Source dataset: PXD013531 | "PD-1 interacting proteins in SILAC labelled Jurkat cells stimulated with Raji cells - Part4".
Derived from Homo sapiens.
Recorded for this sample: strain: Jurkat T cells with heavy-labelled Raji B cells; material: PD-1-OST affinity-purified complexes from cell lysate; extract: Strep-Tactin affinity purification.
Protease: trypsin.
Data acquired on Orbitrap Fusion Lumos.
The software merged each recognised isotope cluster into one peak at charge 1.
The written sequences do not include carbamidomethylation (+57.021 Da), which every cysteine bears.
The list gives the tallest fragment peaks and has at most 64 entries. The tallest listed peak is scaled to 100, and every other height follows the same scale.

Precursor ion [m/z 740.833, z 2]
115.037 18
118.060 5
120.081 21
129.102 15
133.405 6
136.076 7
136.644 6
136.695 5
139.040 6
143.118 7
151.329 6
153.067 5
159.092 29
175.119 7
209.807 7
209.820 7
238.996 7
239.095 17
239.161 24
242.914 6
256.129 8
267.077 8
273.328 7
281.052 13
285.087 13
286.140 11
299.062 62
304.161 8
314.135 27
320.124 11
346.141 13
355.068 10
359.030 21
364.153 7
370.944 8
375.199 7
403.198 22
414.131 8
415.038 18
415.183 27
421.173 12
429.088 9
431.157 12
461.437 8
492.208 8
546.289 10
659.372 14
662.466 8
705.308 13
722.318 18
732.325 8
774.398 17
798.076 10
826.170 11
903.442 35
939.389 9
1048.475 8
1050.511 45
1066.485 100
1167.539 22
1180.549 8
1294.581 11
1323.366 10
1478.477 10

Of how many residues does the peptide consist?
The peptide is 11 residues long.

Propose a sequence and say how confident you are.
{"WDEFEDILEER": "99%"}

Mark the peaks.
1050.511 [y8+], 903.442 [y7+], 159.092 [Imm-W], 120.081 [Imm-F], 774.398 [y6+], 659.372 [y5+], 431.157 [b3+], 1294.581 [y10+], 546.289 [y4+], 732.325 [precursor-NH3++], 304.161 [y2+], 175.119 [y1+]

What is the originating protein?
Dihydroxyacetone phosphate acyltransferase (GNPAT, O15228), residues 32 to 42.

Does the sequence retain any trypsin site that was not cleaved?
None present.